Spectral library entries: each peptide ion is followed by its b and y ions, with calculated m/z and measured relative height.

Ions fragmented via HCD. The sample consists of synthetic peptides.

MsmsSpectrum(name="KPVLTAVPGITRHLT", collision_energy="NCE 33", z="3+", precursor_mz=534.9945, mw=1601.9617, mz_values=[120.066, 226.155, 233.150, 314.182, 325.223, 370.208, 370.724, 399.235, 438.307, 447.761, 497.296, 526.310, 539.355, 583.338, 610.392, 617.388, 627.357, 639.880, 685.917, 709.461, 737.941, 740.441, 742.459, 797.463, 863.535, 894.516, 993.584, 1064.621, 1165.669], intensity_values=[6, 5, 4, 1, 6, 2, 2, 2, 5, 100, 3, 4, 5, 1, 52, 3, 15, 2, 12, 31, 3, 5, 1, 18, 3, 54, 2, 1, 1], ion=["y1", "b2", "y2", "y5++", "b3", "y3", "y6++", "y7++", "b4", "y8++", "y9++", "y4", "b5", "y11++", "b6", "b12++", "y5", "y12++", "b13++", "b7", "y14++", "y6", "b14++", "y7", "b9", "y8", "y9", "y10", "y11"])

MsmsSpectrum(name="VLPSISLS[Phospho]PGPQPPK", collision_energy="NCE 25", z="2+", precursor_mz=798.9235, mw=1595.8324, mz_values=[213.160, 341.218, 510.329, 597.361, 692.847, 720.404, 749.389, 887.402, 1000.486, 1087.518, 1200.602, 1256.629, 1287.634, 1384.687], intensity_values=[5, 15, 1, 1, 100, 11, 7, 4, 3, 10, 1, 3, 3, 7], ion=["b2", "y3", "b5", "b6", "y13++", "y7", "y14++", "y8", "y9", "y10", "y11", "b12", "y12", "y13"])

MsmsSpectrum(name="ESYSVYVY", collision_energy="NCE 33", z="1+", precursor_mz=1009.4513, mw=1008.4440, mz_values=[182.081, 217.082, 281.150, 380.145, 467.177, 566.246, 729.309], intensity_values=[15, 97, 38, 100, 53, 35, 24], ion=["y1", "b2", "y2", "b3", "b4", "b5", "b6"])

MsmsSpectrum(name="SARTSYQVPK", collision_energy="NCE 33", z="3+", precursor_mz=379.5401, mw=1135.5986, mz_values=[147.113, 159.076, 244.166, 315.178, 343.234, 416.225, 447.227, 471.293, 503.257, 525.291, 666.321, 794.379], intensity_values=[35, 3, 100, 8, 12, 7, 2, 4, 35, 2, 14, 9], ion=["y1", "b2", "y2", "b3", "y3", "b4", "b8++", "y4", "b5", "y9++", "b6", "b7"])

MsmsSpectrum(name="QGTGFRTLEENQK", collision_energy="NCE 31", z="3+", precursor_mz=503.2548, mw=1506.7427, mz_values=[147.113, 186.087, 195.111, 275.171, 324.153, 389.214, 509.270, 518.257, 582.804, 611.315, 617.297, 647.299, 661.839, 681.326, 690.349, 760.384, 861.431], intensity_values=[38, 6, 2, 9, 2, 15, 31, 28, 47, 100, 11, 49, 37, 12, 41, 10, 5], ion=["y1", "b2", "y3++", "y2", "y5++", "y3", "y8++", "y4", "y9++", "y10++", "b11++", "y5", "y11++", "b12++", "y12++", "y6", "y7"])

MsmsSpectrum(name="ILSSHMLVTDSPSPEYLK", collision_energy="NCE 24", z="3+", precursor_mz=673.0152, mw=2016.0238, mz_values=[147.113, 227.175, 260.197, 314.207, 325.181, 335.173, 368.697, 391.715, 417.224, 423.260, 441.249, 460.740, 491.773, 538.298, 549.287, 568.777, 592.803, 618.311, 641.329, 649.356, 669.339, 684.845, 736.388, 782.423, 808.903, 833.440, 852.419, 879.424, 881.491, 895.935, 920.472, 952.477, 982.539, 1035.499, 1097.566, 1136.547, 1184.598, 1235.615, 1348.699], intensity_values=[7, 27, 5, 2, 4, 2, 2, 6, 84, 5, 10, 23, 9, 2, 20, 5, 23, 3, 2, 32, 12, 2, 21, 27, 3, 100, 1, 1, 37, 29, 25, 9, 7, 21, 14, 17, 16, 4, 1], ion=["y1", "b2", "y2", "b3", "y5++", "b6++", "y6++", "b7++", "y7++", "y3", "b8++", "y8++", "b9++", "b5", "b10++", "y10++", "b11++", "y11++", "b12++", "y5", "b6", "b13++", "y6", "b7", "y14++", "y7", "y15++", "b16++", "b8", "y16++", "y8", "y17++", "b9", "y9", "b10", "y10", "b11", "y11", "y12"])

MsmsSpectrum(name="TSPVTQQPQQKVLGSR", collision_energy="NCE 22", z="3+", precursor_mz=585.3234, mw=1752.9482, mz_values=[189.087, 506.799, 634.857, 685.381, 734.915, 783.442], intensity_values=[28, 11, 6, 33, 11, 100], ion=["b2", "y9++", "y11++", "y12++", "y13++", "y14++"])

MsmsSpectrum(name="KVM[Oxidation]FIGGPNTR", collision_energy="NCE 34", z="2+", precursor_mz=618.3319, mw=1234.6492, mz_values=[175.119, 228.171, 276.167, 375.206, 487.262, 504.750, 544.284, 554.284, 601.305, 635.359, 714.389, 861.458, 1008.493, 1107.562], intensity_values=[22, 10, 4, 5, 6, 3, 15, 2, 100, 5, 43, 49, 19, 10], ion=["y1", "b2", "y2", "b3", "y4", "y9++", "y5", "y10++", "y6", "b5", "y7", "y8", "y9", "y10"])

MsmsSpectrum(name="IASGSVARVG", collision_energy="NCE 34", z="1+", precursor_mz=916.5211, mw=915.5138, mz_values=[175.108, 185.128, 272.160, 329.182, 331.209, 402.246, 416.214, 515.282, 586.320, 732.400, 742.421, 803.437, 841.489], intensity_values=[6, 12, 11, 7, 12, 13, 17, 19, 11, 8, 100, 6, 17], ion=["y2", "b2", "b3", "b4", "y3", "y4", "b5", "b6", "b7", "y8", "b8", "y9", "b9"])

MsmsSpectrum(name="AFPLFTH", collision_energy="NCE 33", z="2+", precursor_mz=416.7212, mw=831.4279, mz_values=[156.077, 219.113, 257.124, 307.668, 404.193, 517.277, 614.330], intensity_values=[100, 13, 69, 56, 59, 46, 39], ion=["y1", "b2", "y2", "y5++", "y3", "y4", "y5"])

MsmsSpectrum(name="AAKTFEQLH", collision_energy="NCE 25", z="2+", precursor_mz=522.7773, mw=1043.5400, mz_values=[143.081, 156.077, 269.161, 271.176, 372.224, 388.701, 397.219, 451.740, 487.259, 519.293, 526.262, 648.335, 673.330, 774.378, 776.394, 889.478, 902.473], intensity_values=[7, 67, 11, 18, 17, 2, 9, 100, 28, 6, 13, 8, 35, 71, 6, 31, 11], ion=["b2", "y1", "y2", "b3", "b4", "b7++", "y3", "y7++", "y8++", "b5", "y4", "b6", "y5", "y6", "b7", "b8", "y7"])

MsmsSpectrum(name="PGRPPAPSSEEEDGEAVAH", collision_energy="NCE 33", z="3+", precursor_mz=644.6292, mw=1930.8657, mz_values=[155.081, 156.077, 227.114, 253.148, 288.666, 311.183, 326.182, 337.193, 380.709, 397.219, 408.235, 424.225, 488.746, 526.262, 553.267, 576.325, 583.283, 617.789, 675.302, 698.310, 703.813, 760.410, 768.334, 803.853, 827.353, 847.442, 956.396, 976.485, 1105.527, 1259.502], intensity_values=[4, 93, 66, 3, 23, 32, 19, 21, 15, 20, 2, 11, 12, 4, 8, 100, 21, 6, 5, 18, 3, 12, 4, 4, 12, 7, 10, 13, 5, 3], ion=["b2", "y1", "y2", "b5++", "b6++", "b3", "y3", "b7++", "b8++", "y4", "b4", "b9++", "b10++", "y5", "b11++", "b6", "y6", "b12++", "b13++", "y7", "b14++", "b8", "b15++", "b16++", "y8", "b9", "y9", "b10", "b11", "y12"])